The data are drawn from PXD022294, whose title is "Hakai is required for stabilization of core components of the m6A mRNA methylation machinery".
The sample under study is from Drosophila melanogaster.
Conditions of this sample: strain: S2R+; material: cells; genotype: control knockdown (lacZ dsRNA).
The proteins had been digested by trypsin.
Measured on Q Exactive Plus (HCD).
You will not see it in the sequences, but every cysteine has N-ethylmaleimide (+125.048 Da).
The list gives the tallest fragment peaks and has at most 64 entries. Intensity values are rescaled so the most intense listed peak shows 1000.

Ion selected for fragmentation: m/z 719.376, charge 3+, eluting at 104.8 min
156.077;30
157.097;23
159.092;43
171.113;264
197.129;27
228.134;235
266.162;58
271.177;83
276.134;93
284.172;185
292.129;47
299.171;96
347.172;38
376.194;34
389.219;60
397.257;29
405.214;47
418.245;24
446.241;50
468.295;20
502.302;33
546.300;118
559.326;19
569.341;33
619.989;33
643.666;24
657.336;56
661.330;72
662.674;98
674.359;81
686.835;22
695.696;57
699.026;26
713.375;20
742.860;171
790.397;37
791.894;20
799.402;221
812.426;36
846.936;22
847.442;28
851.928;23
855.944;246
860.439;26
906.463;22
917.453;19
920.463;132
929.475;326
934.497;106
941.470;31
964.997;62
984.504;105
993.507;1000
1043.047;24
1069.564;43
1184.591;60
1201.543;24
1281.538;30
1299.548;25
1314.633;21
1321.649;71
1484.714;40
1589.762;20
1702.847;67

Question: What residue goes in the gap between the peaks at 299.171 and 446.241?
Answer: Observed 147.070, residue mass 147.068, matched to phenylalanine (F).

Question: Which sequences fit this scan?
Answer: AVGAFILYHDKENETAIHK (confidence 0.99)

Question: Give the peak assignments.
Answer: 157.097 [int. VG], 171.113 [b2], 228.134 [b3], 266.162 [y2-H2O], 271.177 [a4], 276.134 [int. GAF], 284.172 [y2], 299.171 [b4], 389.219 [int. GAFI], 397.257 [y3], 418.245 [a5], 446.241 [b5], 468.295 [y4], 559.326 [b6], 569.341 [y5], 643.666 [y16^3+], 661.330 [y11^2+], 662.674 [y17^3+], 695.696 [y18^3+], 713.375 [p-H2O^3+], 742.860 [y12^2+], 790.397 [y13-H2O^2+], 799.402 [y13^2+], 812.426 [y7], 846.936 [y14-H2O^2+], 847.442 [y14-H2O^2+ M+1], 855.944 [y14^2+], 929.475 [y15^2+], 941.470 [y8], 964.997 [y16^2+], 984.504 [y17-H2O^2+], 993.507 [y17^2+], 1043.047 [y18^2+], 1069.564 [y9], 1184.591 [y10], 1321.649 [y11], 1484.714 [y12]
Probable second peptide in the scan: VAQPEHEDYETWQGISNR, 3+, precursor 720.33. Ions: 376.194 [y3], 546.300 [y5], 674.359 [y6], 860.439 [y7], 1299.548 [b11]